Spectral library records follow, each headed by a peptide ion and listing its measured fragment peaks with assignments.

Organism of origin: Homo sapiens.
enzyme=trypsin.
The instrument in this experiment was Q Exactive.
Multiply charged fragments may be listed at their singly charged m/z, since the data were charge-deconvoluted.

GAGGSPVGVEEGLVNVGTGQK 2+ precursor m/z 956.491
101.072 8 a2
102.056 7 imm. E
110.072 6
115.087 7
120.081 12
129.066 6 b2
129.102 29 y1-H2O
130.087 7 y1-NH3
136.076 28
138.055 7
147.113 17 y1
158.093 6 a3
159.092 10
169.134 22
171.113 6
173.129 8
175.119 52
197.129 16
200.140 6
201.124 10
226.118 9
228.135 12
233.112 8
240.135 7
244.166 8
254.150 10
255.109 6
270.109 7
271.177 8
279.098 14
288.204 7
289.134 29
306.160 61
312.128 9 b5-H2O
317.129 9
334.155 62
353.220 8
383.191 12
385.219 17
433.228 14
442.162 24
482.266 6
490.263 22 y5
535.275 6
555.245 6
566.264 12
588.247 6
589.332 7 y6
629.315 10
703.375 18 y7
802.440 8 y8
841.457 100
877.428 7
938.476 19
939.465 19
972.544 12 y10
1069.543 15
1101.589 9 y11
1230.639 13 y12
1231.621 6
1345.729 22
1386.734 8 y14
1387.717 6
1832.814 11
Confidence in the match: confident

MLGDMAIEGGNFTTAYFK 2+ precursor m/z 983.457
101.071 8
102.055 7 imm. E
104.053 21 imm. M
120.081 36 imm. F
129.103 21 y1-H2O
130.087 13 y1-NH3
136.076 39 imm. Y
147.113 25 y1
155.082 7
157.134 7 AI-CO internal
159.092 7
169.134 6
172.116 16
175.120 17
183.150 7
185.129 7 AI internal
197.129 12
201.124 10
203.085 11 MA internal
215.139 23 IE-CO internal
216.099 11
217.137 66 a2
228.135 6
229.119 11
230.114 7
231.098 7
243.134 13 IE internal
244.095 6 EGG internal
244.166 6
245.131 30 b2
272.171 9
283.146 9
286.140 23 LGD internal
294.181 18 y2
302.154 7 b3
304.097 19 GDM internal
311.172 7
316.170 8 MAI internal
318.112 8 DMA internal
334.124 9
341.182 6
341.220 8
357.124 6
375.135 16 GDMA internal
391.235 17
399.123 20
417.180 30 b4
443.195 18
457.245 16 y3
472.223 9
488.216 15
506.177 7
526.234 11
528.281 14 y4
537.316 100
619.259 11 b6
629.329 10 y5
730.373 10 y6
860.316 9
1105.530 27 y10
1234.583 31 y11
1347.637 9
1418.694 6 y13
1484.115 7
Confidence in the match: confident